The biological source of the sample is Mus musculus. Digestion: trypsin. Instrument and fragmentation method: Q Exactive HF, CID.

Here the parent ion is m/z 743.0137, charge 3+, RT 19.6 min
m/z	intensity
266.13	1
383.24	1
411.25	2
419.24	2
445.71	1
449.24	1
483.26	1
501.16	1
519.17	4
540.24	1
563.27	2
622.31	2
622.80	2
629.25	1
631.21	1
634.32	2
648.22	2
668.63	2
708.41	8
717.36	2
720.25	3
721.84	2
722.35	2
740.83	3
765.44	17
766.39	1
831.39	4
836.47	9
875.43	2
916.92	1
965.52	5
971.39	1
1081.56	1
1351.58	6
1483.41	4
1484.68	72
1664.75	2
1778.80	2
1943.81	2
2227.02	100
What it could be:
- (cam)-HAEQERDELADEIANSASGK (0.25)
- H(cam)AEQERDELADEIANSASGK (0.15)
- anything else (0.60)
The fragments leave the site open.
Observed mass: 2226.019 Da
Interpreted peaks, assuming the first:
- 2227.02: prec
- 1351.58: b11
- 740.83: b12++
- 1778.80: b15
- 563.27: y6
- 1664.75: b14
- 634.32: y7
- 266.13: b2
- 916.92: y17++
- 449.24: y5